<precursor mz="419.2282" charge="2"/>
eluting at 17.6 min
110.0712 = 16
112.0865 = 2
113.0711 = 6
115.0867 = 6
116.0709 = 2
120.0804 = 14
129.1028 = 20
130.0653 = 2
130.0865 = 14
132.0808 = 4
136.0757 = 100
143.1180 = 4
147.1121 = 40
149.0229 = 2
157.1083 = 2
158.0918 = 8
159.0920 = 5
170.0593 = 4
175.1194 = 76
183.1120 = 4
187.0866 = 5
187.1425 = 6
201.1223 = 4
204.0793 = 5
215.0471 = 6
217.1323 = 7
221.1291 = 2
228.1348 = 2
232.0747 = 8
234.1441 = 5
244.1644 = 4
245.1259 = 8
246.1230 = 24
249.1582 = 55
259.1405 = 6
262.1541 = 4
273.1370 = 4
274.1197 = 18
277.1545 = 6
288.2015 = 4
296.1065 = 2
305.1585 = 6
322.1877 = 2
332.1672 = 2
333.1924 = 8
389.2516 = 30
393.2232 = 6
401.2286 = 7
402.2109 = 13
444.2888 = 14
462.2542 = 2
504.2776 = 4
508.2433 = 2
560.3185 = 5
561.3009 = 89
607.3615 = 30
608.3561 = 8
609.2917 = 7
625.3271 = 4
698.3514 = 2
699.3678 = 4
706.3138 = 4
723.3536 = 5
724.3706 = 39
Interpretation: LYGDLTR [0.70] / IYGDITR [0.25]
These differ only by I and L, which have the same mass.
Neutral mass: 836.442 Da
Marked peaks, assuming the first: 112.09 R-NH3 immonium | 136.08 Y immonium | 157.11 y1-H2O+ | 158.09 y1-NH3+ | 175.12 y1+ | 249.16 a2+ | 277.15 b2+ | 389.25 y3+ | 504.28 y4+ | 561.30 y5+ | 724.37 y6+

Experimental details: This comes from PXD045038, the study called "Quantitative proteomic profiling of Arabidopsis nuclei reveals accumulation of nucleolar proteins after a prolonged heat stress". Species: Arabidopsis thaliana. Recorded for this sample: strain: Col-0; material: seedling nuclei; time: 15-day-old seedlings; medium: MS medium with 1% sucrose; extract: nuclear protein extract. Cleavage enzyme: trypsin. The instrument in this experiment was Q Exactive Plus.